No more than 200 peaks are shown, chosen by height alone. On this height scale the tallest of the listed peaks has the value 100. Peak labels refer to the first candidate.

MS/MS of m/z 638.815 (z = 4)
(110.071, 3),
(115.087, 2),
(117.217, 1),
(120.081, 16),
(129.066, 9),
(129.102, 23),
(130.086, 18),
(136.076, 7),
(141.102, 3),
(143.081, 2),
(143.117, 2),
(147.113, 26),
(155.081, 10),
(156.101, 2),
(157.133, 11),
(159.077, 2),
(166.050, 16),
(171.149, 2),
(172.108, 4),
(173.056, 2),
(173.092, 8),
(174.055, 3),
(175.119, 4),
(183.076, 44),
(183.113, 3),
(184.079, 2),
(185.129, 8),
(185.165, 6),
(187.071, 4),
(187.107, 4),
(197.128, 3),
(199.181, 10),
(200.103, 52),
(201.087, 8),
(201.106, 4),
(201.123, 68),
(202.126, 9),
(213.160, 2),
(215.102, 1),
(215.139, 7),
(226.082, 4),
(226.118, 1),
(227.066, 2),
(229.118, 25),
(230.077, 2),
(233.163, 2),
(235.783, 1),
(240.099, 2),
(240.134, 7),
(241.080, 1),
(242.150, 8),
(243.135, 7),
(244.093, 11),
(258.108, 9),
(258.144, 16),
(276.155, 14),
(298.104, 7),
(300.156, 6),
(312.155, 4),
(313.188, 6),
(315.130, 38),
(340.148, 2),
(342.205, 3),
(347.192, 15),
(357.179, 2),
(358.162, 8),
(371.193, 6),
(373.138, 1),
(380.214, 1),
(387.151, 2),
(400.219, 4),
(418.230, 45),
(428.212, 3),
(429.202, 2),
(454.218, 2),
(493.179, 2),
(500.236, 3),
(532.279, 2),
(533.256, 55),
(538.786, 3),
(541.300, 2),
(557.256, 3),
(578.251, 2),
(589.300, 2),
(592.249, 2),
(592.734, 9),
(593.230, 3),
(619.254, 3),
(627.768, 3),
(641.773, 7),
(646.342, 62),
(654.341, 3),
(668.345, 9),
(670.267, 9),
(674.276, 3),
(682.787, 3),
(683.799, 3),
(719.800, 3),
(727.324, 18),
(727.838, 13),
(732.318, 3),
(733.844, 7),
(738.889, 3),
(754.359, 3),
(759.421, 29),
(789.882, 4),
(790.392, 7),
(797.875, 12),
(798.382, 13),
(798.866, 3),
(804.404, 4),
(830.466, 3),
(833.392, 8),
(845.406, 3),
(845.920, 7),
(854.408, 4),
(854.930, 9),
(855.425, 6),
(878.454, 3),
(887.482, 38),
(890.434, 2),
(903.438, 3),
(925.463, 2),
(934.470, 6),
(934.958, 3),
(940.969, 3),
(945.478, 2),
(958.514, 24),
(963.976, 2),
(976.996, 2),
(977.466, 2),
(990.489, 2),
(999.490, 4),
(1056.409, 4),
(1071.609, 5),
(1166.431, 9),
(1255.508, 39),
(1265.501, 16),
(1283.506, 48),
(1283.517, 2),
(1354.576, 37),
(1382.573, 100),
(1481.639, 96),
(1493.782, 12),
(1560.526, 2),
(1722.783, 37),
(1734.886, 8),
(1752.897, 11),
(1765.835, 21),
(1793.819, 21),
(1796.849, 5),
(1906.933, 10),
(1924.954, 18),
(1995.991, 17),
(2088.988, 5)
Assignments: none
Peptide matches: unknown

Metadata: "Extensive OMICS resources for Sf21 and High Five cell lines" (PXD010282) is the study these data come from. Species listed for the study: Spodoptera frugiperda and Trichoplusia ni. Experimental condition: strain: Sf21; material: cells; extract: tryptic peptides, high pH reversed-phase prefractionated; method: MaxQuant Andromeda peak list, HCD FTMS. Digestion was done with trypsin. Fragments with a clear isotope pattern were recalculated as singly charged ions.